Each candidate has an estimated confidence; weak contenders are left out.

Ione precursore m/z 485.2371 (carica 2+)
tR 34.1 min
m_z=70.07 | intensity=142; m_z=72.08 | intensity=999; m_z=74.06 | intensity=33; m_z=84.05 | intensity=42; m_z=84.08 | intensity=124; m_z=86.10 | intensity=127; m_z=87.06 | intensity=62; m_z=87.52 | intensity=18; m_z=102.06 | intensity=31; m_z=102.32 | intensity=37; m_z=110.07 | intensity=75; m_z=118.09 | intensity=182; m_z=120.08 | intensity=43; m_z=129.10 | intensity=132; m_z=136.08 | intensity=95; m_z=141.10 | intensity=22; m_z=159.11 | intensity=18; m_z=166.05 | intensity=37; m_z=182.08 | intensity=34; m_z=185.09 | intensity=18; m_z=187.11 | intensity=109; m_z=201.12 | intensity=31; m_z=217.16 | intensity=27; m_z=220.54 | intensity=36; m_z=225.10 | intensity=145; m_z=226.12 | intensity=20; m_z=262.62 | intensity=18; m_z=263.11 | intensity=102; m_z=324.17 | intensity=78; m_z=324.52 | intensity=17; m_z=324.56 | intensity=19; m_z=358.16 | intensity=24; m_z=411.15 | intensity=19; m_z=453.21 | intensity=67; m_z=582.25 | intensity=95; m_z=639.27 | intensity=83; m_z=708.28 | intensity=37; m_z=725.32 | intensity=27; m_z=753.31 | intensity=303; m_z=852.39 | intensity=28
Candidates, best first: {"SHVEEGNVV": "99%"}
Modifications: none | Molecular formula: C40H64N12O16 | Calculated monoisotopic mass: 968.4563 Da | Error: +3.4 ppm | Intensity explained: 64% | Backbone bonds with an ion: 7 of 8 | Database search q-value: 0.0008 | Source protein: Diacylglycerol kinase zeta (DGKZ, Q13574) | Location: 406-414 | Observed mass: 968.460 Da
Assignments: 118.09: y1 +V, 217.16: y2 +V, 225.10: b2 +SH, 324.17: b3 +V, 453.21: b4 +E, 582.25: b5 +E, 639.27: b6 +G, 753.31: b7 +N, 852.39: b8 +V, 725.32: a7, 358.16: internal VEE, 72.08: Imm-V, 84.05: Imm-E-H2O, 87.06: Imm-N, 102.06: Imm-E, 110.07: Imm-H

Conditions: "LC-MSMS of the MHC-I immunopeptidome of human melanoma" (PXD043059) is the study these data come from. The sample was prepared from Homo sapiens. Tissue or cell lysis in CHAPS buffer, MHC I immunoprecipitation with W6/32 antibody beads, acid elution, C18 stage-tip peptide isolation; nanoLC-MS/MS on Orbitrap (Q Exactive HF / HF-X), positive mode, data-dependent acquisition. Sample details: extract: MHC class I immunoprecipitated peptides. The workflow contained no protease digestion step.